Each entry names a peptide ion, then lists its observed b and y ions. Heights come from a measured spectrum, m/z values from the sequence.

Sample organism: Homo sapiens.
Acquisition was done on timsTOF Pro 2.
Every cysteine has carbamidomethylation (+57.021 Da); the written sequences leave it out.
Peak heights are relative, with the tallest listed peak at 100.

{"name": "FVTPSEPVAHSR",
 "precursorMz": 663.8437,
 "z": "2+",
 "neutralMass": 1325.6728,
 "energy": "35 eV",
 "mass_to_charge": [247.144, 470.247, 532.277, 569.315, 661.319, 666.368, 795.411, 882.443, 979.496, 1080.543],
 "intensity": [65, 92, 86, 50, 100, 29, 29, 36, 89, 34],
 "ann": ["b2", "y4", "b5", "y5", "b6", "y6", "y7", "y8", "y9", "y10"]}

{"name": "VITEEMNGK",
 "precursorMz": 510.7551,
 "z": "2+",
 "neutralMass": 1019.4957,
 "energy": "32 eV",
 "mass_to_charge": [204.134, 314.207, 318.177, 449.218, 578.260, 707.303, 808.351, 921.435],
 "intensity": [41, 60, 83, 84, 100, 96, 86, 50],
 "ann": ["y2", "b3", "y3", "y4", "y5", "y6", "y7", "y8"]}

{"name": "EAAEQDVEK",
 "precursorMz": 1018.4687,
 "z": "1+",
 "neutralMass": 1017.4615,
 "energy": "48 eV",
 "mass_to_charge": [490.251, 618.309, 644.252, 743.321, 818.389, 872.363],
 "intensity": [100, 92, 90, 85, 42, 98],
 "ann": ["y4", "y5", "b6", "b7", "y7", "b8"]}

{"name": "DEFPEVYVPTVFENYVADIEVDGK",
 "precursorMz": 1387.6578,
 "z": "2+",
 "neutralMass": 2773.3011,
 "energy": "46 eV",
 "mass_to_charge": [547.272, 717.309, 775.383, 846.420, 880.372, 979.441, 1276.610],
 "intensity": [82, 45, 100, 35, 62, 54, 41],
 "ann": ["y5", "b6", "y7", "y8", "b7", "b8", "b11"]}

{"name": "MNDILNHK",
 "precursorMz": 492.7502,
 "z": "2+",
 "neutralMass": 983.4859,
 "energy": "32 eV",
 "mass_to_charge": [284.172, 361.118, 511.299, 624.383, 739.410, 853.453],
 "intensity": [62, 60, 23, 54, 75, 100],
 "ann": ["y2", "b3", "y4", "y5", "y6", "y7"]}

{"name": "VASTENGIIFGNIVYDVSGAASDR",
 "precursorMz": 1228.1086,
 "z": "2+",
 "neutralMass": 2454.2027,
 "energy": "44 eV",
 "mass_to_charge": [576.274, 602.278, 663.306, 762.374, 772.384, 877.401, 885.468, 1032.536, 1040.464, 1139.533, 1423.681],
 "intensity": [31, 82, 76, 100, 87, 63, 65, 80, 72, 31, 37],
 "ann": ["y6", "b6", "y7", "y8", "b8", "y9", "b9", "b10", "y10", "y11", "y14"]}

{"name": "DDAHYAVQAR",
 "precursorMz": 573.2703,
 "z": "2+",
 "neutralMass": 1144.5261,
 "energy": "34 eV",
 "mass_to_charge": [231.061, 374.215, 439.157, 473.283, 544.320, 602.221, 673.258, 707.383, 772.326, 844.442, 971.422],
 "intensity": [36, 42, 89, 41, 66, 35, 10, 100, 34, 22, 24],
 "ann": ["b2", "y3", "b4", "y4", "y5", "b5", "b6", "y6", "b7", "y7", "b9"]}

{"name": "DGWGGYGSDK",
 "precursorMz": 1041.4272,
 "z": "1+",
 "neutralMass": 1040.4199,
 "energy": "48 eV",
 "mass_to_charge": [406.193, 473.178, 569.257, 626.278, 683.299, 780.295, 895.322, 926.400],
 "intensity": [100, 46, 15, 56, 65, 54, 40, 72],
 "ann": ["y4", "b5", "y5", "y6", "y7", "b8", "b9", "y9"]}